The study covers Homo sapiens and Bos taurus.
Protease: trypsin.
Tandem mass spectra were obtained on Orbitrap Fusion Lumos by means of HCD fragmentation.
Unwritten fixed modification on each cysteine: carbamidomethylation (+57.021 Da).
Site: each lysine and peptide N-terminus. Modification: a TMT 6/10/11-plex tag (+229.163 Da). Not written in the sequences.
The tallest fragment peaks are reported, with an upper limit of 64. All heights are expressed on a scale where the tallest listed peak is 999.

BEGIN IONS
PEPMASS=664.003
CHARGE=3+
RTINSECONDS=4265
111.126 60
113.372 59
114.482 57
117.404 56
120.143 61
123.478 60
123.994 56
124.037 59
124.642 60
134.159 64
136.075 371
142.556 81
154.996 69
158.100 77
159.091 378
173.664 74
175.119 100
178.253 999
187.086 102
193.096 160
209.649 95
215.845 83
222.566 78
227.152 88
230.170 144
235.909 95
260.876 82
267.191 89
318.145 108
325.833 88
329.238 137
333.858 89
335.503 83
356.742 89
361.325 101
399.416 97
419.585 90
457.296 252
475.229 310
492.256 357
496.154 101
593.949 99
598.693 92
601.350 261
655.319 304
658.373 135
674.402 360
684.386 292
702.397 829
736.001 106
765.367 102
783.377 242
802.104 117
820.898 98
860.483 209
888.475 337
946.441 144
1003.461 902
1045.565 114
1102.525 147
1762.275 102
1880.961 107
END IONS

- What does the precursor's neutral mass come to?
  The neutral mass is 1988.987 Da, from (m/z − 1.00728) × 3.

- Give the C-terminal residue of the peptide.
  Residue: arginine (R).

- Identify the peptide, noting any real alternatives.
  VQSGTWVGYQYPGYR (confidence 0.99)

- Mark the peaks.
  imm Y 136.075
imm W 159.091
y1+ 175.119
intact tag 230.170
int. YPG 318.145
b1+ 329.238
b2+ 457.296
y4-NH3+ 475.229
y4+ 492.256
b4+ 601.350
y5+ 655.319
a5+ 674.402
b5-H2O+ 684.386
b5+ 702.397
y6+ 783.377
a6+ 860.483
b6+ 888.475
y7+ 946.441
y8+ 1003.461
y9+ 1102.525

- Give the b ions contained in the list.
  b1, b2, b4, b5 and b6.

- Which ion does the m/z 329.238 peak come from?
  That's b1+ at m/z 329.238, in other words the first residue (V), charge 1+.